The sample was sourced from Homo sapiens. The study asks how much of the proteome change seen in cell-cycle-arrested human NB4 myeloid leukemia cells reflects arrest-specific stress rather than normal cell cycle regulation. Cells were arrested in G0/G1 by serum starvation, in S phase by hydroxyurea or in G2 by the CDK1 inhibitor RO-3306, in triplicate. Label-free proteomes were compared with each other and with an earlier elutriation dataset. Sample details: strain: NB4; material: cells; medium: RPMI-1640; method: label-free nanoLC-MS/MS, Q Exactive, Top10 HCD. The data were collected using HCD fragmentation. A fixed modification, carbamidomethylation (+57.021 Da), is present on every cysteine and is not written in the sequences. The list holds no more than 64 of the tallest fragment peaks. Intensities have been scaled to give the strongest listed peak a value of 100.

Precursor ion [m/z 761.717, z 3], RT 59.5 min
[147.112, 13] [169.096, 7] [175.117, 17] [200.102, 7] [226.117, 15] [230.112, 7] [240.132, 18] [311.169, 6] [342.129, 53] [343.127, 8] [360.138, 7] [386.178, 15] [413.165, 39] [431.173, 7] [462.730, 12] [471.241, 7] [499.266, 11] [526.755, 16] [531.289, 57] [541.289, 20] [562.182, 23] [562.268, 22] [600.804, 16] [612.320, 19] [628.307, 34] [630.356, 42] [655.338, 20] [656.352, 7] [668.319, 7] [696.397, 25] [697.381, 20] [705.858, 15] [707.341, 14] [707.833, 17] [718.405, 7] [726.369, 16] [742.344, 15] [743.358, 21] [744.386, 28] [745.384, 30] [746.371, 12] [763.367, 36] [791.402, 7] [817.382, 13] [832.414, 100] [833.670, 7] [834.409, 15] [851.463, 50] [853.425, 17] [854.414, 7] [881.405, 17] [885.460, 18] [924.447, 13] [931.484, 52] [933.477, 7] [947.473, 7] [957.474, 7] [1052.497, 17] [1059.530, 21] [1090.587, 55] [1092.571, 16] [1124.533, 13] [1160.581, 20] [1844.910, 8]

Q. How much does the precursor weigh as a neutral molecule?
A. The neutral mass is 2282.129 Da, from (m/z − 1.00728) × 3.

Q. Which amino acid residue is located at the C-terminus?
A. That is arginine (R).

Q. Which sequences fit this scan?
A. TFHLEPQAQATQVSDVPATSR, probability 99%

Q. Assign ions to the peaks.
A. 169.096 int. PA, 175.117 y1, 200.102 int. QA, 226.117 int. PQ, 230.112 int. TQ, 386.178 b3, 462.730 b8²⁺, 499.266 b4, 526.755 b9²⁺, 531.289 y5, 628.307 b5, 630.356 y6, 668.319 b12-NH3²⁺, 707.341 b6-H2O, 726.369 b13²⁺, 745.384 y7, 832.414 y8, 853.425 b7, 924.447 b8, 931.484 y9, 1052.497 b9, 1059.530 y10, 1160.581 y11